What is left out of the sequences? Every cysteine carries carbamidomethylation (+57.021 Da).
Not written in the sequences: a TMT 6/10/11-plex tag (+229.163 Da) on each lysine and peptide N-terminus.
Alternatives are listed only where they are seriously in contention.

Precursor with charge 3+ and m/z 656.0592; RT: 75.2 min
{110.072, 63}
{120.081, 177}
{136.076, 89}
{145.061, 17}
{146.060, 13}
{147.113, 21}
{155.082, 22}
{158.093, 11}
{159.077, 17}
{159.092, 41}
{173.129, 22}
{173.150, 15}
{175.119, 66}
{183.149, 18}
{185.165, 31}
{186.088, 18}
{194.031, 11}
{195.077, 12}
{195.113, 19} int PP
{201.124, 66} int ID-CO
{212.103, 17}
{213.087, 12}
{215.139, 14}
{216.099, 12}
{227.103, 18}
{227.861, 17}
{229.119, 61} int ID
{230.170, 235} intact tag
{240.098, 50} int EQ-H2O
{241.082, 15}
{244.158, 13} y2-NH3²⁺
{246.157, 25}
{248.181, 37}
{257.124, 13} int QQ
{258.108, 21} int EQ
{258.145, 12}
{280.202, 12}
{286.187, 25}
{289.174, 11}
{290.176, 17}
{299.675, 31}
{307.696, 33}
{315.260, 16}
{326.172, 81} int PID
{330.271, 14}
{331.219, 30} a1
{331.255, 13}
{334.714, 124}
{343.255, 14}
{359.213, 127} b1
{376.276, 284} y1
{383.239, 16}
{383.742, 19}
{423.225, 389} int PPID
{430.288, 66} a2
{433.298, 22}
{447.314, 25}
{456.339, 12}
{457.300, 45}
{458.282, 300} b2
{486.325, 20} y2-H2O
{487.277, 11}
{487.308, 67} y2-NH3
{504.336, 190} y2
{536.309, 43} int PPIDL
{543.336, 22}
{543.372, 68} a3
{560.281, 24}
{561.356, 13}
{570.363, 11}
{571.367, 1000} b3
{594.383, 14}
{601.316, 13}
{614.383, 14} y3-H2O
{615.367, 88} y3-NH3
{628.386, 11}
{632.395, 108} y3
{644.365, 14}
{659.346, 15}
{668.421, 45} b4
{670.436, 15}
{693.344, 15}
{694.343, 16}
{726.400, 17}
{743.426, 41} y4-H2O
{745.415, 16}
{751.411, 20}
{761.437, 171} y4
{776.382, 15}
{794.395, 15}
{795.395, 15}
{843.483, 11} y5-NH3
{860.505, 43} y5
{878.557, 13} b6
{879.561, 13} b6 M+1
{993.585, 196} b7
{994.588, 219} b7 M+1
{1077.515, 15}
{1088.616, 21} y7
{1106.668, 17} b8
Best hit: EVLPPIDLVEQQK
ID confidence: 99%
Lower-ranked matches: none
Elemental formula: C84[13C]8H154N18[15N]2O26
Matched intensity: 72%
Backbone bonds with an ion: 11 of 12
Protein match: NADH dehydrogenase [ubiquinone] 1 alpha subcomplex subunit 7 (ND-B14.5A, Q8SYB3)
Protein positions: 65-77
Organism: Drosophila melanogaster
Neutral mass: 1965.156 Da
Order not fixed by the main ion series: P5-I6

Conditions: Organism of origin: Drosophila melanogaster. Sample conditions: extract: iPOND streptavidin pull-down of EdU-labelled nascent chromatin; multiplexed conditions: EdU pulse and thymidine chase replicates. The proteins had been digested by trypsin. The fragments were produced by HCD.